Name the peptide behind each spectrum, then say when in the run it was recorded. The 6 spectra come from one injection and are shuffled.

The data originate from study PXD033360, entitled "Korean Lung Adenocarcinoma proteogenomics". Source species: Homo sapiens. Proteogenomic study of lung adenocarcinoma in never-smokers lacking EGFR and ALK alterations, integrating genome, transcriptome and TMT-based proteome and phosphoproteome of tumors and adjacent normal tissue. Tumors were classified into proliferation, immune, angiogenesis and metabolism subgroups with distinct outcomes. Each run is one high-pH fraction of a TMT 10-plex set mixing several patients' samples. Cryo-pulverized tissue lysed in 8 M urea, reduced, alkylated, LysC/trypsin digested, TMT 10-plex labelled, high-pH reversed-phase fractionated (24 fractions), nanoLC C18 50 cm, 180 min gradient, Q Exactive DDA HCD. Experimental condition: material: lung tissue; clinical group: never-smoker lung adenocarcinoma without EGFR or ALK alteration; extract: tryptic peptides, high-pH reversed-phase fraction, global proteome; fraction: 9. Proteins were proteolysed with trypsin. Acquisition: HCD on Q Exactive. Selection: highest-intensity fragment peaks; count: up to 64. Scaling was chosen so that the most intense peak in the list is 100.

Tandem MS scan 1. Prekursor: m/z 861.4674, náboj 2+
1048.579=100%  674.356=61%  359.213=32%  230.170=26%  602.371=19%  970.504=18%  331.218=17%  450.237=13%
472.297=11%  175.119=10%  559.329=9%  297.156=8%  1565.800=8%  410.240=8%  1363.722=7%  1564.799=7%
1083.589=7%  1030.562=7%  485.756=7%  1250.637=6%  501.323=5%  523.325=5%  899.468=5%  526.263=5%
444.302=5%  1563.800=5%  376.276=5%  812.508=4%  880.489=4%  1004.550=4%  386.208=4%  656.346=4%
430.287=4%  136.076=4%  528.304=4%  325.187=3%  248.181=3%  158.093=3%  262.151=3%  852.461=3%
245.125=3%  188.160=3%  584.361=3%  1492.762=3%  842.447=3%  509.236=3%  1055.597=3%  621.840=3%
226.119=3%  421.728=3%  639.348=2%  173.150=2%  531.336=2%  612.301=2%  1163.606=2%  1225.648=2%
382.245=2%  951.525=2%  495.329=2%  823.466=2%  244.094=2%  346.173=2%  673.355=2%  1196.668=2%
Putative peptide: [TMT6plex]-ELSDPAGAIIYTSR
Assignment confidence: near certain
Not ruled out: none
Peaks accounted for:
1048.579=100% [y10+]  674.356=61% [b4+]  359.213=32% [b1+]  230.170=26% [whole tag]  602.371=19% [?]  970.504=18% [b8+]  331.218=17% [a1+]  450.237=13% [?]
472.297=11% [b2+]  175.119=10% [y1+]  559.329=9% [b3+]  297.156=8% [int. PAGA]  1565.800=8% [?]  410.240=8% [int. PAGAI]  1363.722=7% [y13+]  1564.799=7% [?]
1083.589=7% [b9+]  1030.562=7% [y10-H2O+]  485.756=7% [?]  1250.637=6% [y12+]  501.323=5% [?]  523.325=5% [int. PAGAII]  899.468=5% [b7+]  526.263=5% [y4+]
444.302=5% [a2+]  1563.800=5% [?]  376.276=5% [?]  812.508=4% [?]  880.489=4% [y8+]  1004.550=4% [?]  386.208=4% [?]  656.346=4% [b4-H2O+]
430.287=4% [?]  136.076=4% [Y immonium]  528.304=4% [?]  325.187=3% [?]  248.181=3% [?]  158.093=3% [y1-NH3+]  262.151=3% [y2+]  852.461=3% [precursor-H2O++]
245.125=3% [y2-NH3+]  188.160=3% [?]  584.361=3% [?]  1492.762=3% [?]  842.447=3% [b6+]  509.236=3% [y4-NH3+]  1055.597=3% [a9+]  621.840=3% [?]
226.119=3% [int. PAG]  421.728=3% [?]  639.348=2% [y5+]  173.150=2% [?]  531.336=2% [a3+]  612.301=2% [?]  1163.606=2% [y11+]  1225.648=2% [?]
382.245=2% [?]  951.525=2% [y9+]  495.329=2% [?]  823.466=2% [y7+]  244.094=2% [?]  346.173=2% [y3-NH3+]  673.355=2% [y13-H2O++]  1196.668=2% [b10+]
Elution time: 149.0 minutes

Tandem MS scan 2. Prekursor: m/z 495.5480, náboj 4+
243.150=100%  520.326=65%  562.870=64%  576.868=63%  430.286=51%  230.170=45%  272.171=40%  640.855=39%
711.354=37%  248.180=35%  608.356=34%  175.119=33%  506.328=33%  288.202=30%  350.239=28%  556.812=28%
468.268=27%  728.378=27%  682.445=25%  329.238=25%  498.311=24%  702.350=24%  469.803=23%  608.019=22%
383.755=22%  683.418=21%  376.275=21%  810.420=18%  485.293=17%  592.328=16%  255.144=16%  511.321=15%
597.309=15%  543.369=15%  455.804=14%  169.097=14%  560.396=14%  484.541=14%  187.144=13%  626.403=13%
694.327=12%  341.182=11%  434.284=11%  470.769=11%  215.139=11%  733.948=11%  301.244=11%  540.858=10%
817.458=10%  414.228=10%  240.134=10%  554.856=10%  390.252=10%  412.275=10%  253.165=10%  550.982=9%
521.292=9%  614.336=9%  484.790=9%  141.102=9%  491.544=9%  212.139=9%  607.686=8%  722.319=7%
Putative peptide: [TMT6plex]-VTIRPAATLVNEGRPR
Assignment confidence: near certain
Not ruled out: none
Peaks accounted for:
243.150=100% [y4++]  520.326=65% [b8++]  562.870=64% [?]  576.868=63% [b9++]  430.286=51% [b2+]  230.170=45% [whole tag]  272.171=40% [y2+]  640.855=39% [y12++]
711.354=37% [y6-NH3+]  248.180=35% [?]  608.356=34% [?]  175.119=33% [y1+]  506.328=33% [?]  288.202=30% [?]  350.239=28% [b4++]  556.812=28% [y10++]
468.268=27% [y4-NH3+]  728.378=27% [y6+]  682.445=25% [b4-NH3+]  329.238=25% [b1+]  498.311=24% [?]  702.350=24% [?]  469.803=23% [b7++]  608.019=22% [?]
383.755=22% [?]  683.418=21% [b11++]  376.275=21% [?]  810.420=18% [y7-NH3+]  485.293=17% [y4+]  592.328=16% [y11++]  255.144=16% [y2-NH3+]  511.321=15% [b8-H2O++]
597.309=15% [y5-NH3+]  543.369=15% [b3+]  455.804=14% [?]  169.097=14% [int. PA]  560.396=14% [?]  484.541=14% [?]  187.144=13% [int. TI-CO]  626.403=13% [b10++]
694.327=12% [?]  341.182=11% [int. PAAT]  434.284=11% [b6++]  470.769=11% [y8++]  215.139=11% [int. TI]  733.948=11% [?]  301.244=11% [a1+]  540.858=10% [?]
817.458=10% [y15-NH3++]  414.228=10% [y7++]  240.134=10% [int. PAA]  554.856=10% [?]  390.252=10% [b5-NH3++]  412.275=10% [b2-H2O+]  253.165=10% [?]  550.982=9% [y15+++]
521.292=9% [y9++]  614.336=9% [y5+]  484.790=9% [?]  141.102=9% [int. PA-CO]  491.544=9% [?]  212.139=9% [?]  607.686=8% [?]  722.319=7% [?]
Elution time: 111.0 minutes

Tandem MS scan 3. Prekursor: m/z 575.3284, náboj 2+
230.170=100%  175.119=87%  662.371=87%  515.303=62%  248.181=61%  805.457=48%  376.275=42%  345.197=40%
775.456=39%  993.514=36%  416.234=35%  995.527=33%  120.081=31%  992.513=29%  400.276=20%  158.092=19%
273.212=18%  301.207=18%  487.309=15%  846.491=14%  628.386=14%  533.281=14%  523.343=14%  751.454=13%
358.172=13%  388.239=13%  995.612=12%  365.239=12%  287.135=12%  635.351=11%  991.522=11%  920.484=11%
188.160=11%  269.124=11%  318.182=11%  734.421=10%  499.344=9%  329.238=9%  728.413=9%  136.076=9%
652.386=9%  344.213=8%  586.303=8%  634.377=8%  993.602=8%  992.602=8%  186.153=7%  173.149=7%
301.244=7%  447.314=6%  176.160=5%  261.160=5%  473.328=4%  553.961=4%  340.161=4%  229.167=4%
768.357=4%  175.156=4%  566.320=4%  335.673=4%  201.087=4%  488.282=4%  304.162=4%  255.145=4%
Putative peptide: [TMT6plex]-DAVFLAER
Assignment confidence: near certain
Not ruled out: none
Peaks accounted for:
230.170=100% [whole tag]  175.119=87% [y1+]  662.371=87% [b4+]  515.303=62% [b3+]  248.181=61% [?]  805.457=48% [y7+]  376.275=42% [?]  345.197=40% [b1+]
775.456=39% [b5+]  993.514=36% [?]  416.234=35% [b2+]  995.527=33% [?]  120.081=31% [F immonium]  992.513=29% [?]  400.276=20% [?]  158.092=19% [y1-NH3+]
273.212=18% [?]  301.207=18% [?]  487.309=15% [a3+]  846.491=14% [b6+]  628.386=14% [?]  533.281=14% [?]  523.343=14% [?]  751.454=13% [?]
358.172=13% [y3-NH3+]  388.239=13% [a2+]  995.612=12% [?]  365.239=12% [?]  287.135=12% [y2-NH3+]  635.351=11% [y5+]  991.522=11% [?]  920.484=11% [?]
188.160=11% [?]  269.124=11% [?]  318.182=11% [y5++]  734.421=10% [y6+]  499.344=9% [?]  329.238=9% [?]  728.413=9% [?]  136.076=9% [?]
652.386=9% [?]  344.213=8% [?]  586.303=8% [?]  634.377=8% [a4+]  993.602=8% [?]  992.602=8% [?]  186.153=7% [?]  173.149=7% [?]
301.244=7% [?]  447.314=6% [?]  176.160=5% [?]  261.160=5% [int. FL]  473.328=4% [?]  553.961=4% [?]  340.161=4% [?]  229.167=4% [?]
768.357=4% [?]  175.156=4% [?]  566.320=4% [precursor-H2O++]  335.673=4% [?]  201.087=4% [int. AE]  488.282=4% [y4+]  304.162=4% [y2+]  255.145=4% [?]
Elution time: 132.6 minutes

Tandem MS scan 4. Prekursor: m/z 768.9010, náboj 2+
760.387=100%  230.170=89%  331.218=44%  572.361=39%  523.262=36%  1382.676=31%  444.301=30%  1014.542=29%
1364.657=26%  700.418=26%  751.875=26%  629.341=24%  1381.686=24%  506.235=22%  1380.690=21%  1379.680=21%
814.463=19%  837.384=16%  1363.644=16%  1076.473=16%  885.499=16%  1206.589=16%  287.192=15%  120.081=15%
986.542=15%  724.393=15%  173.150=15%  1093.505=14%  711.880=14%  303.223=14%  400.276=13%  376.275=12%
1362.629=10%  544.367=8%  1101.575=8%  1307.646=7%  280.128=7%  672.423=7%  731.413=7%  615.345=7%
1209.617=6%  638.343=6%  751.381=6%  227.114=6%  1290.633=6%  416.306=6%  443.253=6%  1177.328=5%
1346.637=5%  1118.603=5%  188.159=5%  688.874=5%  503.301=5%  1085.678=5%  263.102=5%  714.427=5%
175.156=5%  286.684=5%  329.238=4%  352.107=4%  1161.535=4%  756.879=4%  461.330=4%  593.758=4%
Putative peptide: [TMT6plex]-TLQQNAESRFN
Assignment confidence: near certain
Not ruled out: none
Peaks accounted for:
760.387=100% [precursor-NH3++]  230.170=89% [whole tag]  331.218=44% [b1+]  572.361=39% [b3+]  523.262=36% [y4+]  1382.676=31% [?]  444.301=30% [b2+]  1014.542=29% [b7+]
1364.657=26% [?]  700.418=26% [b4+]  751.875=26% [?]  629.341=24% [b9++]  1381.686=24% [?]  506.235=22% [y4-NH3+]  1380.690=21% [?]  1379.680=21% [?]
814.463=19% [b5+]  837.384=16% [y7+]  1363.644=16% [?]  1076.473=16% [y9-NH3+]  885.499=16% [b6+]  1206.589=16% [y10+]  287.192=15% [?]  120.081=15% [F immonium]
986.542=15% [a7+]  724.393=15% [?]  173.150=15% [?]  1093.505=14% [y9+]  711.880=14% [?]  303.223=14% [a1+]  400.276=13% [?]  376.275=12% [?]
1362.629=10% [?]  544.367=8% [a3+]  1101.575=8% [b8+]  1307.646=7% [?]  280.128=7% [y2+]  672.423=7% [a4+]  731.413=7% [?]  615.345=7% [?]
1209.617=6% [?]  638.343=6% [?]  751.381=6% [?]  227.114=6% [?]  1290.633=6% [?]  416.306=6% [a2+]  443.253=6% [?]  1177.328=5% [?]
1346.637=5% [?]  1118.603=5% [?]  188.159=5% [?]  688.874=5% [?]  503.301=5% [?]  1085.678=5% [?]  263.102=5% [y2-NH3+]  714.427=5% [?]
175.156=5% [?]  286.684=5% [?]  329.238=4% [?]  352.107=4% [?]  1161.535=4% [?]  756.879=4% [?]  461.330=4% [?]  593.758=4% [?]
Elution time: 106.5 minutes

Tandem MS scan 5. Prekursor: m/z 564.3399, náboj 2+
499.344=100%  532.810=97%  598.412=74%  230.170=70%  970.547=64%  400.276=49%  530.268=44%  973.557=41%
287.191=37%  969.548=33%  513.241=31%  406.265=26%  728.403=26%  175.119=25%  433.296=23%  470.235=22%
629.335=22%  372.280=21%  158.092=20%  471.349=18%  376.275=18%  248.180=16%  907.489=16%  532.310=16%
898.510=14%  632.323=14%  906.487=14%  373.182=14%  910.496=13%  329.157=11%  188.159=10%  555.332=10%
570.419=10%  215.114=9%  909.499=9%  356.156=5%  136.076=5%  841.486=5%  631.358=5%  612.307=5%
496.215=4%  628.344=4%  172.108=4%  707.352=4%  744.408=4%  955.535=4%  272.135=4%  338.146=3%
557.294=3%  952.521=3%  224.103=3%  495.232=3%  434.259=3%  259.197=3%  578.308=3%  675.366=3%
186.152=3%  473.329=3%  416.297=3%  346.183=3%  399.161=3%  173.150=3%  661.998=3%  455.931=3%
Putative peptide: [TMT6plex]-GLVVPSGGGR
Assignment confidence: near certain
Not ruled out: none
Peaks accounted for:
499.344=100% [b3+]  532.810=97% [?]  598.412=74% [b4+]  230.170=70% [whole tag]  970.547=64% [?]  400.276=49% [b2+]  530.268=44% [y6+]  973.557=41% [?]
287.191=37% [b1+]  969.548=33% [?]  513.241=31% [y6-NH3+]  406.265=26% [?]  728.403=26% [y8+]  175.119=25% [y1+]  433.296=23% [?]  470.235=22% [?]
629.335=22% [y7+]  372.280=21% [a2+]  158.092=20% [y1-NH3+]  471.349=18% [a3+]  376.275=18% [?]  248.180=16% [?]  907.489=16% [?]  532.310=16% [?]
898.510=14% [?]  632.323=14% [?]  906.487=14% [?]  373.182=14% [?]  910.496=13% [?]  329.157=11% [y4-NH3+]  188.159=10% [?]  555.332=10% [precursor-H2O++]
570.419=10% [a4+]  215.114=9% [y2-NH3+]  909.499=9% [?]  356.156=5% [int. PSGGG]  136.076=5% [?]  841.486=5% [y9+]  631.358=5% [?]  612.307=5% [y7-NH3+]
496.215=4% [?]  628.344=4% [?]  172.108=4% [?]  707.352=4% [?]  744.408=4% [?]  955.535=4% [?]  272.135=4% [y3-NH3+]  338.146=3% [?]
557.294=3% [?]  952.521=3% [?]  224.103=3% [?]  495.232=3% [?]  434.259=3% [?]  259.197=3% [a1+]  578.308=3% [?]  675.366=3% [?]
186.152=3% [?]  473.329=3% [?]  416.297=3% [?]  346.183=3% [y4+]  399.161=3% [?]  173.150=3% [?]  661.998=3% [?]  455.931=3% [?]
Elution time: 111.1 minutes

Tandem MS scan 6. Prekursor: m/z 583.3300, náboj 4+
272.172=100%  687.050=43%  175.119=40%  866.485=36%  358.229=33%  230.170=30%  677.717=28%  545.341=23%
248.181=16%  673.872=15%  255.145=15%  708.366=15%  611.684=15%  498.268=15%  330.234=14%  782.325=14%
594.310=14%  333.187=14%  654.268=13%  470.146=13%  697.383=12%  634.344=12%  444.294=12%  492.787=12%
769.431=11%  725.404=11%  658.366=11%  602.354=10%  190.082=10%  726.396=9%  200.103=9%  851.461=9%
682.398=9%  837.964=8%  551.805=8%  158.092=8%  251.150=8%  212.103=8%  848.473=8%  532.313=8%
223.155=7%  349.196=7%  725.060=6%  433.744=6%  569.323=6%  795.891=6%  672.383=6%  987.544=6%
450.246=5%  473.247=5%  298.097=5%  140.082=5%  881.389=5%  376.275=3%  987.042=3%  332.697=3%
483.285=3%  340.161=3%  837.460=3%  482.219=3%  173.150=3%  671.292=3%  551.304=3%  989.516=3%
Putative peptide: [TMT6plex]-QPNQPLRPADK[TMT6plex]EPEPR
Assignment confidence: near certain
Not ruled out: none
Peaks accounted for:
272.172=100% [y2+]  687.050=43% [b14+++]  175.119=40% [y1+]  866.485=36% [?]  358.229=33% [b1+]  230.170=30% [whole tag]  677.717=28% [?]  545.341=23% [?]
248.181=16% [?]  673.872=15% [b10++]  255.145=15% [y2-NH3+]  708.366=15% [?]  611.684=15% [b12+++]  498.268=15% [y4+]  330.234=14% [a1+]  782.325=14% [?]
594.310=14% [?]  333.187=14% [?]  654.268=13% [?]  470.146=13% [?]  697.383=12% [b4+]  634.344=12% [y9++]  444.294=12% [?]  492.787=12% [y6++]
769.431=11% [?]  725.404=11% [?]  658.366=11% [y15+++]  602.354=10% [?]  190.082=10% [?]  726.396=9% [?]  200.103=9% [?]  851.461=9% [?]
682.398=9% [?]  837.964=8% [?]  551.805=8% [?]  158.092=8% [y1-NH3+]  251.150=8% [?]  212.103=8% [int. PN]  848.473=8% [?]  532.313=8% [b7++]
223.155=7% [?]  349.196=7% [?]  725.060=6% [?]  433.744=6% [?]  569.323=6% [b3+]  795.891=6% [?]  672.383=6% [?]  987.544=6% [y15++ isotope]
450.246=5% [?]  473.247=5% [?]  298.097=5% [?]  140.082=5% [?]  881.389=5% [?]  376.275=3% [?]  987.042=3% [y15++]  332.697=3% [?]
483.285=3% [?]  340.161=3% [int. PNQ]  837.460=3% [?]  482.219=3% [?]  173.150=3% [?]  671.292=3% [?]  551.304=3% [?]  989.516=3% [?]
Elution time: 91.4 minutes